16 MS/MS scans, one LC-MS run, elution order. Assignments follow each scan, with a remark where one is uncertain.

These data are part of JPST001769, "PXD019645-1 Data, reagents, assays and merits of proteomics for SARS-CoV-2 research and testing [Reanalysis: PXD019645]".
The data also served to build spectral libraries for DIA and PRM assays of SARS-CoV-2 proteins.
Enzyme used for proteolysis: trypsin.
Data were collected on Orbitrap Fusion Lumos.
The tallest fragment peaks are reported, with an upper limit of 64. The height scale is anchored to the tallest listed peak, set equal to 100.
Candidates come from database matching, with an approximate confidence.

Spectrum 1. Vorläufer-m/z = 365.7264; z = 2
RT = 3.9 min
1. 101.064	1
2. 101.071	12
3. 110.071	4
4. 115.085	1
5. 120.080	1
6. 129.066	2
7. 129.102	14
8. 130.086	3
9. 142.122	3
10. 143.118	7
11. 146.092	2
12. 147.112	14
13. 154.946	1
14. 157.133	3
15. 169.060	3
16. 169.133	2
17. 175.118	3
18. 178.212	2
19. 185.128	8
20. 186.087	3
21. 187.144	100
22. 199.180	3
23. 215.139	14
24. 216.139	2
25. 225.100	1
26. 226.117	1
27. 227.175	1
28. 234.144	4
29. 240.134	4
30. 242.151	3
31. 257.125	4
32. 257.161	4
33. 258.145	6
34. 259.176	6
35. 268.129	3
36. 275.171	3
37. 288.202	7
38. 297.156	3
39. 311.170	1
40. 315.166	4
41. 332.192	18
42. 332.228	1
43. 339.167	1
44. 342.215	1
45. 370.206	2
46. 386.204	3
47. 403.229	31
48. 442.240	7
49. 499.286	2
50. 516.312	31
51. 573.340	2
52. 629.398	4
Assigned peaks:
147.112: y1 +K
275.171: y2 +Q
332.192: y3 +G
403.229: y4 +A
516.312: y5 +I
629.398: y6 +L
215.139: b2 +TL
129.102: y1-H2O
130.086: y1-NH3
257.161: y2-H2O
258.145: y2-NH3
315.166: y3-NH3
386.204: y4-NH3
499.286: y5-NH3
187.144: a2
129.066: AG internal
157.133: IA-CO internal
185.128: IA internal
186.087: GQ internal
199.180: LI-CO internal
227.175: LI internal
242.151: IAG internal
257.125: AGQ internal
370.206: IAGQ internal
101.071: Q immonium
Candidate sequences:
  TLIAGQK [95%]

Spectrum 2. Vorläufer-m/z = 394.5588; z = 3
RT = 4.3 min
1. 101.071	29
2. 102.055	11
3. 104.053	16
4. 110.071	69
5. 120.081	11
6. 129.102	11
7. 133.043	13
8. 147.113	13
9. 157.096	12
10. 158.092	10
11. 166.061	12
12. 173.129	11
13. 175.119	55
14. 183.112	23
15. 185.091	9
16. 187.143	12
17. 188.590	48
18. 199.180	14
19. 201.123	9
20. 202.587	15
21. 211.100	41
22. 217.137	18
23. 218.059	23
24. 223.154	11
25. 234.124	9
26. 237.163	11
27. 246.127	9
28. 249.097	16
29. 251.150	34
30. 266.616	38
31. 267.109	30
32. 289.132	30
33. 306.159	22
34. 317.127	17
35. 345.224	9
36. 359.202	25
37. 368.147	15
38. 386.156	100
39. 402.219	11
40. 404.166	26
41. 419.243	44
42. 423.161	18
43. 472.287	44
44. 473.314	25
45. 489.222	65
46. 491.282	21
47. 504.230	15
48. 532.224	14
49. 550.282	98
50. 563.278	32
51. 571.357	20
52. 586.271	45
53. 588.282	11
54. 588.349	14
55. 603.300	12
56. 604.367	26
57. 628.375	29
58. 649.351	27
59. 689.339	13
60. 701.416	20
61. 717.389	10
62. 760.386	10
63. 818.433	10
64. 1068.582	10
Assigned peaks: no assignments
Candidate sequences: unidentified

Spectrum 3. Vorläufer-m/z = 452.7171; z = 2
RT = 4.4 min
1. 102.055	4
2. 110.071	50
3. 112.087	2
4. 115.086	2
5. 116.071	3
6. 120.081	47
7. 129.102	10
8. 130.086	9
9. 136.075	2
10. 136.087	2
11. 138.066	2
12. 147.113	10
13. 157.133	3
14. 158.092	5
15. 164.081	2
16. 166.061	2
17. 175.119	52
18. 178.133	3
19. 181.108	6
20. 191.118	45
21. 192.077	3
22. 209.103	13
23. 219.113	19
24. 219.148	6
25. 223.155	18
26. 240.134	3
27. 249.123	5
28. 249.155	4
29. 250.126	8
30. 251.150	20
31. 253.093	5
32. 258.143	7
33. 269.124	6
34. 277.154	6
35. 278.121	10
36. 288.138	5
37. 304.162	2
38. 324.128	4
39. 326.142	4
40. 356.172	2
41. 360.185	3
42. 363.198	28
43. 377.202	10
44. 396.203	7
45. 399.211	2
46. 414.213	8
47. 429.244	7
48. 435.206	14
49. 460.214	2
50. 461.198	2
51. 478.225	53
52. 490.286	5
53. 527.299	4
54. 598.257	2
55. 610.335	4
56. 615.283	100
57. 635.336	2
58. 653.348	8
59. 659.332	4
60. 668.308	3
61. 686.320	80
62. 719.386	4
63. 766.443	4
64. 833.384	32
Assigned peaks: no assignments
Candidate sequences: not identified
Some peaks fit a peptide that may have been co-isolated: HLYLTEK, 2+, precursor 452.25. Ions: y1 147.113, b2 251.150, y3 377.202, b3 414.213, y4 490.286, b4 527.299, y5 653.348

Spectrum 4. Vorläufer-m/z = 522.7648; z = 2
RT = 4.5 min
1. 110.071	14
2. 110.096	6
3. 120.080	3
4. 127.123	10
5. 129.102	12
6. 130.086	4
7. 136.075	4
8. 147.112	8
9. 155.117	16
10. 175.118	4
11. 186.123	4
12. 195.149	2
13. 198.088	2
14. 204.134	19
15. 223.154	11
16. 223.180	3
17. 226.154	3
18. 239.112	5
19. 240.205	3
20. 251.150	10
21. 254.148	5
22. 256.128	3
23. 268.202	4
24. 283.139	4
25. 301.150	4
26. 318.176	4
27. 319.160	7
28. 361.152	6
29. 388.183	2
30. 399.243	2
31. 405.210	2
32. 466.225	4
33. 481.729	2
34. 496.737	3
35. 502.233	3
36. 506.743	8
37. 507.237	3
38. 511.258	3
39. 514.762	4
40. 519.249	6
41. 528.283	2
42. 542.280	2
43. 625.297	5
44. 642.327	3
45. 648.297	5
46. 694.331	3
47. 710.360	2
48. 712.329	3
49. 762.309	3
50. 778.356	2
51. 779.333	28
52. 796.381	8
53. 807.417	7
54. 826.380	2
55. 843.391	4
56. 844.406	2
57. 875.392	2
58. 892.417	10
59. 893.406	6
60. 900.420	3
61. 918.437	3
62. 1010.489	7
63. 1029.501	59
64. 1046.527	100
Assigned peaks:
147.112: y1 +K
204.134: y2 +G
318.176: y3 +N
542.280: b4
129.102: y1-H2O
130.086: y1-NH3
186.123: y2-H2O
301.150: y3-NH3
110.071: H immonium
120.080: F immonium
Candidate sequences:
  KHFEANNGK [55%]

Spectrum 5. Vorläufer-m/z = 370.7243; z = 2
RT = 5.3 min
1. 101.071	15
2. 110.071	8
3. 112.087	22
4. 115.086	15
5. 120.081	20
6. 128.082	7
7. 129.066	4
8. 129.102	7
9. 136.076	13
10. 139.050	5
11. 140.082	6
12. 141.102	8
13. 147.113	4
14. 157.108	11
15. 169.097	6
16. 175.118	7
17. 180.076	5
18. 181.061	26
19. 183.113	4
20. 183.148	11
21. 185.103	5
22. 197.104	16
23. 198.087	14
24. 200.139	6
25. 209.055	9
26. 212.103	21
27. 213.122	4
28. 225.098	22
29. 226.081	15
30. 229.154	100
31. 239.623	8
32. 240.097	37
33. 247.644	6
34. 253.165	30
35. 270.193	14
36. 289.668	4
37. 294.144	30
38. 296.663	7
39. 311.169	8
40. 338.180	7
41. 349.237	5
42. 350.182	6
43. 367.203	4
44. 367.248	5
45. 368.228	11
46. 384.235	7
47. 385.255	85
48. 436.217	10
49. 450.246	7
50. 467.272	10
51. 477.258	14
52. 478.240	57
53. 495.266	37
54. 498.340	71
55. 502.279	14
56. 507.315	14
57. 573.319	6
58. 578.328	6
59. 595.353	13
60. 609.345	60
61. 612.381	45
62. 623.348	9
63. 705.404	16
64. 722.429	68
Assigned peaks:
175.118: y1 +R
385.255: y3 +PL
498.340: y4 +L
612.381: y6 +GG
157.108: y1-H2O
270.193: y2-H2O
367.248: y3-H2O
368.228: y3-NH3
595.353: y6-NH3
225.098: b3-H2O
226.081: b3-NH3
338.180: b4-H2O
436.217: b5-NH3
101.071: a1
112.087: R-NH3 immonium
Candidate sequences:
  QGGLPLR [70%]

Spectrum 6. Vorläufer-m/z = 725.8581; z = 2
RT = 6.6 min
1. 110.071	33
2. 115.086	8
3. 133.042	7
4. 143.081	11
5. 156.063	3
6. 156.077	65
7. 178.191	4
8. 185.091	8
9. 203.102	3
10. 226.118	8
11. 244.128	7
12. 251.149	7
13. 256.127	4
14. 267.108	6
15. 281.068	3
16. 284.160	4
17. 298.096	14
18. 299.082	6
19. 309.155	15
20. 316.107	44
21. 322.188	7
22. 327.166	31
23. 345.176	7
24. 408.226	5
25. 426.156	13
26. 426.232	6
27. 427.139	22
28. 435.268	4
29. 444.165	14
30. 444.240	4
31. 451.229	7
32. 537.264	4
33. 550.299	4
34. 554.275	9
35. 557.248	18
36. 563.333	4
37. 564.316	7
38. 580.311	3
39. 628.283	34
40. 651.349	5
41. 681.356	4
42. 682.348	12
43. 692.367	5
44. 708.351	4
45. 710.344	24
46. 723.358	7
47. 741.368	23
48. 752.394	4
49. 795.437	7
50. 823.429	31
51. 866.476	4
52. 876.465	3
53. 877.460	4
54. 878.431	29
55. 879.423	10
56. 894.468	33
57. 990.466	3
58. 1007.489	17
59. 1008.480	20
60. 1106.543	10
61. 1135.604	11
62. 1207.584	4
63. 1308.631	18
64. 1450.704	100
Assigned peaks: no assignments
Candidate sequences: unidentified

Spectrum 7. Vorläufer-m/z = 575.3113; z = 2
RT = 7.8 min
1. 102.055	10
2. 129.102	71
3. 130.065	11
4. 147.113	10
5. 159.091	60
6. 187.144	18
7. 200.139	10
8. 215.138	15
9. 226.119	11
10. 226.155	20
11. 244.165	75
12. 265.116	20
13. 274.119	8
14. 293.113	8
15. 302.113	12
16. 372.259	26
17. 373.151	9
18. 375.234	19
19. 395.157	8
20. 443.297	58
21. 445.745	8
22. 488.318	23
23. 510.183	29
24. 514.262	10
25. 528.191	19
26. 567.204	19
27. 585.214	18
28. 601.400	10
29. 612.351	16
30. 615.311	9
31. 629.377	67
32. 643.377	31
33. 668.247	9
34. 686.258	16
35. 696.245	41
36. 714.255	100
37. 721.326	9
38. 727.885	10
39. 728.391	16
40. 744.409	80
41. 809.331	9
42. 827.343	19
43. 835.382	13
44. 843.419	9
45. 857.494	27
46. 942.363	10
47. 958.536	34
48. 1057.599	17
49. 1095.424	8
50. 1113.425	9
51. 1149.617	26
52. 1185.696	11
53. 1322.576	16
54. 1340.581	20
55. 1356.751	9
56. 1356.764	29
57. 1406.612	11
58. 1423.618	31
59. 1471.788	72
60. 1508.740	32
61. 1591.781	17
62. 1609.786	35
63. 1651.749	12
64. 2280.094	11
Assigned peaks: no assignments
Candidate sequences: no confident match

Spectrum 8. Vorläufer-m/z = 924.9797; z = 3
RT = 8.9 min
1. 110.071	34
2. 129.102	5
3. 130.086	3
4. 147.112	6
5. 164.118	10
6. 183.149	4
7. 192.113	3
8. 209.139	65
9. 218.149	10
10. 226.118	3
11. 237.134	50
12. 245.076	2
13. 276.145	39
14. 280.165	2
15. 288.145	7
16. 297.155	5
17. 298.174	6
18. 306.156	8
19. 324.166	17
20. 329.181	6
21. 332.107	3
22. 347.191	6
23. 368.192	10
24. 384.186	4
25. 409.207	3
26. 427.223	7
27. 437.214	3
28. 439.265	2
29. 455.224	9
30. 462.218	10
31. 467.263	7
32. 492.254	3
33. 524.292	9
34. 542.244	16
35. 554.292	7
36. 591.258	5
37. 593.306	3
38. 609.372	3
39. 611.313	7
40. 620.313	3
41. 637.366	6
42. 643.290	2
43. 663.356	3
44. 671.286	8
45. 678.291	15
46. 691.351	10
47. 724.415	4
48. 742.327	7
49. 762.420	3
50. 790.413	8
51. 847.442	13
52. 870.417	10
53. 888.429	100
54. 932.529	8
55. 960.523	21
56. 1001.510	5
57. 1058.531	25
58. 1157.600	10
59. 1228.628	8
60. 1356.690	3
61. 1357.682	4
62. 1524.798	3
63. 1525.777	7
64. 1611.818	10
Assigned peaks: no assignments
Candidate sequences: no peptide assigned

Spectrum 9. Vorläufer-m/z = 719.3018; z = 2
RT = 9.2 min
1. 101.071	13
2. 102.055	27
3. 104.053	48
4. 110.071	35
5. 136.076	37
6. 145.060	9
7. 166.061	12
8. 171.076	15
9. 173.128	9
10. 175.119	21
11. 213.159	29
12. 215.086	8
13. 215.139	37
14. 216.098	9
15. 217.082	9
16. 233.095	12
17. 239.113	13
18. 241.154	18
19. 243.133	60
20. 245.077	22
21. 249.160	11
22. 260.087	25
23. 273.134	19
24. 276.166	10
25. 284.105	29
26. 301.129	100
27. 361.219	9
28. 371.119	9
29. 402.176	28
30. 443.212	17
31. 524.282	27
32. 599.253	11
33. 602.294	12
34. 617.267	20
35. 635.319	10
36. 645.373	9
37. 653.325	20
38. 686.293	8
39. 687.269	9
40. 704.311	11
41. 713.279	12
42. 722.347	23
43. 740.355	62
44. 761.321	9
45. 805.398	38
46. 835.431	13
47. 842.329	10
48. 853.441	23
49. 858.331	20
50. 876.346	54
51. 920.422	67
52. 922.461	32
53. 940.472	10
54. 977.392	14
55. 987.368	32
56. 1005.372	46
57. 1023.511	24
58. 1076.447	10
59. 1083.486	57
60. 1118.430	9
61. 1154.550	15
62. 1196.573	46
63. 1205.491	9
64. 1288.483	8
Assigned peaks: no assignments
Candidate sequences: no peptide assigned

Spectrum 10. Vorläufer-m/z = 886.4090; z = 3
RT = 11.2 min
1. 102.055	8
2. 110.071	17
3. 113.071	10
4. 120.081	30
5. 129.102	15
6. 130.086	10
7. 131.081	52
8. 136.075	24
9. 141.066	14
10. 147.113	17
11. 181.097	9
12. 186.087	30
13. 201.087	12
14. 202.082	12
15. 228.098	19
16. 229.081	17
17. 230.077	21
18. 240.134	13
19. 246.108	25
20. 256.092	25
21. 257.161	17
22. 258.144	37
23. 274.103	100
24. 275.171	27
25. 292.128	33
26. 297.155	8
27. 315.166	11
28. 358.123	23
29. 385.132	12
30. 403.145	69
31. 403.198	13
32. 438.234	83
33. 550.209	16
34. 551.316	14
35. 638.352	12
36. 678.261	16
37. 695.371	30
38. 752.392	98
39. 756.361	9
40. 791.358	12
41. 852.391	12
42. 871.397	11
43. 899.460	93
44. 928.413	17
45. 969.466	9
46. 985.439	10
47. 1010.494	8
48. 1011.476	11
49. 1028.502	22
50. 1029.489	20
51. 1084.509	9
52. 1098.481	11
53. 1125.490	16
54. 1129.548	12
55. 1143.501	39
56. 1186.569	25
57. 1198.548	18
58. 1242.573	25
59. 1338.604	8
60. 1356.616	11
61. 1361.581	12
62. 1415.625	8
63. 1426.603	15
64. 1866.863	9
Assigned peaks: no assignments
Candidate sequences: unidentified

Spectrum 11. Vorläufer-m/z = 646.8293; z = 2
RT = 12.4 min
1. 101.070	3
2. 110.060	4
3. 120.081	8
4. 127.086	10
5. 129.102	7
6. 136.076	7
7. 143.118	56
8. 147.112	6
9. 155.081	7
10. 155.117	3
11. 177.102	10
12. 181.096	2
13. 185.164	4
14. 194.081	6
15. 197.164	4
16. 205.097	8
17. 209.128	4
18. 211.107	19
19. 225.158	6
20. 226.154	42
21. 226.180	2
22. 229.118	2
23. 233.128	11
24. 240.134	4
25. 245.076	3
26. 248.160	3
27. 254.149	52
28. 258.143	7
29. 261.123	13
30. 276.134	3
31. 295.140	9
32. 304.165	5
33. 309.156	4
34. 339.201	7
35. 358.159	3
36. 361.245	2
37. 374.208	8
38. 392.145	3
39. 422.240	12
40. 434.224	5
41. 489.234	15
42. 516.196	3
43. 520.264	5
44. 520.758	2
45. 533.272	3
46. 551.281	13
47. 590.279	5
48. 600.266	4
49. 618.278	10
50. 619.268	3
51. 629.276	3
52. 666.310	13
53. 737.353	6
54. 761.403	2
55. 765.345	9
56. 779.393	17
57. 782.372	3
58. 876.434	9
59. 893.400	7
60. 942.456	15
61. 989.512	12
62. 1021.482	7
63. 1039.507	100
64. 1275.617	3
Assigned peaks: no assignments
Candidate sequences: not identified

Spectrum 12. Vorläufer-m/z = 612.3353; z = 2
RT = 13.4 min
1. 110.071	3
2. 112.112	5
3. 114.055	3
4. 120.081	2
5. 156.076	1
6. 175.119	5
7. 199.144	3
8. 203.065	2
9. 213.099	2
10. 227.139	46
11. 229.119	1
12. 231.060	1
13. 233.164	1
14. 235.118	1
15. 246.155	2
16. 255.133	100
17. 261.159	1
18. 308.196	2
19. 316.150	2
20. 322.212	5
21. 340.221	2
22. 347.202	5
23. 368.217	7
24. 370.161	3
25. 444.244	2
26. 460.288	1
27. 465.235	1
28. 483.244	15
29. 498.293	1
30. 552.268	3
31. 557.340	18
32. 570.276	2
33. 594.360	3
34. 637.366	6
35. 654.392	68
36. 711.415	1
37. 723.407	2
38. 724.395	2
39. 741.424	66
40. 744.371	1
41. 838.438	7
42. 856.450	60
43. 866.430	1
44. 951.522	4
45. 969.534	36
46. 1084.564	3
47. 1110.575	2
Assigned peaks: no assignments
Candidate sequences: no reliable match

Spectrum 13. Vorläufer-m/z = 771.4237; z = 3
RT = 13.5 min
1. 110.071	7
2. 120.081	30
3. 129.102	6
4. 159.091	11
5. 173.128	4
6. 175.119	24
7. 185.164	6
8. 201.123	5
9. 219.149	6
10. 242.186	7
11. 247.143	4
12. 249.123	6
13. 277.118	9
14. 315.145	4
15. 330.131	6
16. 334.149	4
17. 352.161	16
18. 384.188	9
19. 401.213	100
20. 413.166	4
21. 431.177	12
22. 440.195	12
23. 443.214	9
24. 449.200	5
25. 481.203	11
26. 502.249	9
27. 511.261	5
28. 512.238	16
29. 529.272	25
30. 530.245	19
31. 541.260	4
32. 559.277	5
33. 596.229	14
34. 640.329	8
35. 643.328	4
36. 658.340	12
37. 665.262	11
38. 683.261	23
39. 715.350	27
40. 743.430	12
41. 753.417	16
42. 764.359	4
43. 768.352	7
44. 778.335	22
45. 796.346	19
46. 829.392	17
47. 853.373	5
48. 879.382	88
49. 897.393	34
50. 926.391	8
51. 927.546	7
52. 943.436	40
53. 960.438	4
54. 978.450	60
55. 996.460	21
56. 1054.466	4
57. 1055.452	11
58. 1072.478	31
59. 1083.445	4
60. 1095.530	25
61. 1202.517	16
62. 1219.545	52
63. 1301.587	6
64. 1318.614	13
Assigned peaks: no assignments
Candidate sequences: none found

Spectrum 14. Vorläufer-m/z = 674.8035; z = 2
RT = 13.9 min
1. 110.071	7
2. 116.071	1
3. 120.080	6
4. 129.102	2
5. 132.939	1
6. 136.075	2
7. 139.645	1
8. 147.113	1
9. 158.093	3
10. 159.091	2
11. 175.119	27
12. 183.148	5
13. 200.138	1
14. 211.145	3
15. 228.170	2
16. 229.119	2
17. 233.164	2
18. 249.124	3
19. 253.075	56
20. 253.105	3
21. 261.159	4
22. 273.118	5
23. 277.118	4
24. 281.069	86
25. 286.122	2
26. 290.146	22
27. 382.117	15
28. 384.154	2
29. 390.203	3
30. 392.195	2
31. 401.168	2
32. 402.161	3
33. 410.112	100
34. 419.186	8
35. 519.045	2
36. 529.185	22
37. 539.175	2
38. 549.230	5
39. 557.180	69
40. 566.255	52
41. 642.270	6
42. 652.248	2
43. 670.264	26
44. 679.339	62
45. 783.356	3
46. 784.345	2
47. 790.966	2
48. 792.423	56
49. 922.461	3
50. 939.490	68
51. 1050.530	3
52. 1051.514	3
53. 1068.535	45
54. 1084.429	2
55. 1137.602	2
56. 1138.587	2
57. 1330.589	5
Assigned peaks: no assignments
Candidate sequences: no peptide assigned

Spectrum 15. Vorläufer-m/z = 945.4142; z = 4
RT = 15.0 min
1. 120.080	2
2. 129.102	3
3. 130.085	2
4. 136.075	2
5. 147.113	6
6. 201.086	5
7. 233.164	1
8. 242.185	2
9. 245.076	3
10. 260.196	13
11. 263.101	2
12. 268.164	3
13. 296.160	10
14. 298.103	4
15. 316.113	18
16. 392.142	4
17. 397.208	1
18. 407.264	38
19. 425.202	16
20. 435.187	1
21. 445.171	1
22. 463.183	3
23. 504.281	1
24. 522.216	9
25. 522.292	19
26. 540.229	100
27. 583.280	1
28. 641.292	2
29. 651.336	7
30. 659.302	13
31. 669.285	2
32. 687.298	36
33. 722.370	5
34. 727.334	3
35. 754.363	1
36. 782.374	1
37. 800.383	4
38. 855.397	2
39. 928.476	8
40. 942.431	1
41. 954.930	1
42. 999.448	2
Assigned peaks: no assignments
Candidate sequences: no reliable match

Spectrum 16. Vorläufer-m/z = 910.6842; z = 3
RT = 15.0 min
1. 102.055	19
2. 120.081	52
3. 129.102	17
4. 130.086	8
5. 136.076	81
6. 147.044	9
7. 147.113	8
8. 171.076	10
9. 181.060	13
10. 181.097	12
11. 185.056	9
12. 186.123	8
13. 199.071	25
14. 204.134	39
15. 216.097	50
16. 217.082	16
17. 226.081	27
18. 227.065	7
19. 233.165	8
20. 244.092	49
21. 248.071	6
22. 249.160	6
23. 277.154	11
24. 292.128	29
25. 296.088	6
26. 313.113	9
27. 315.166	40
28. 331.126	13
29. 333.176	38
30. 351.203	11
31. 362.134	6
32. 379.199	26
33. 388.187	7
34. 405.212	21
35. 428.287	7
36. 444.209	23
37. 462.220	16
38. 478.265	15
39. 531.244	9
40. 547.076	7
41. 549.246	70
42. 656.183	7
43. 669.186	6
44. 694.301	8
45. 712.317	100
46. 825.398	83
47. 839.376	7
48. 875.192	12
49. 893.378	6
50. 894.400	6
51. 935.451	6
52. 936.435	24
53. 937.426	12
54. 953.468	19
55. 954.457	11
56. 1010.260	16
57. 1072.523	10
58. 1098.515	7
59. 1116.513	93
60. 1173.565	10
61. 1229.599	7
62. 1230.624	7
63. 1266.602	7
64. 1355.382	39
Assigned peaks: no assignments
Candidate sequences: none found